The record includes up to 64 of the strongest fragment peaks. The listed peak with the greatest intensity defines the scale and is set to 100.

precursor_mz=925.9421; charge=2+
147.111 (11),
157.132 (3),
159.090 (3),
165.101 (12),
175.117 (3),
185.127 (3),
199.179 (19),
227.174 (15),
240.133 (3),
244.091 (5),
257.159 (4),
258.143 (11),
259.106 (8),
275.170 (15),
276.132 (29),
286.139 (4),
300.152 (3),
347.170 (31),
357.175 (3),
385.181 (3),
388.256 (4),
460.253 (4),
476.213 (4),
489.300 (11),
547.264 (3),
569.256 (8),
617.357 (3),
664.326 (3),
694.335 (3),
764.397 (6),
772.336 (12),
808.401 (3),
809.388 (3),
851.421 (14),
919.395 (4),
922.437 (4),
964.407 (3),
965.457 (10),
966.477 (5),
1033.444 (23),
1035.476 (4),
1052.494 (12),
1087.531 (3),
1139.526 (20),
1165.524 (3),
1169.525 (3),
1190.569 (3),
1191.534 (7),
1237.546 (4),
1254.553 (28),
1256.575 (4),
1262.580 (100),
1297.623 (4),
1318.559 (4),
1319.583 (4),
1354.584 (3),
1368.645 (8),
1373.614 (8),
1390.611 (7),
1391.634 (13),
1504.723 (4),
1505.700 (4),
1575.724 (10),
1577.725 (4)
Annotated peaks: y1+ at 147.11 | internal AL-CO at 157.13 | internal AL at 185.13 | internal NE at 244.09 | b2-NH3+ at 259.11 | b2+ at 276.13 | internal EVG at 286.14 | b3+ at 347.17 | internal NEL at 357.18 | b4+ at 460.25 | y5+ at 547.26 | internal PNELD at 569.26 | y6+ at 694.34 | y8+ at 922.44 | b10-H2O+ at 1139.53 | y10+ at 1165.52 | y11+ at 1262.58 | y12-H2O+ at 1373.61 | y12+ at 1391.63 | y13+ at 1504.72 | y14+ at 1575.72
Suggested sequence: FQALEPNELDFEVGDK
Confidence: confident
Calculated mass: 1849.8734 Da | Precursor error: -2.0 ppm | Share of listed intensity explained: 48% | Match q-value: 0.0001 | Protein: Dynamin-binding protein (DNMBP, Q6XZF7) | Position in protein: 254-269 | Organism: Homo sapiens | Measured neutral mass: 1849.870 Da | Stretches of unproven order: F1-Q2, N7-E8, L9-D10, E12-D15

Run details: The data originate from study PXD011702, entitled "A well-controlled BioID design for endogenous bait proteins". The sample was obtained from Homo sapiens. Sample conditions: strain: HCT116; material: cells; treatment: doxorubicin and biotin; dose: doxorubicin 1 µM; biotin 50 µM; time: 24 h; medium: McCoy's 5A with dialyzed FBS; extract: streptavidin enrichment of biotinylated proteins. Proteins were digested with trypsin. Tandem mass spectra were obtained on Q Exactive. Where isotope peaks gave a fragment's charge, it was converted to its singly charged m/z.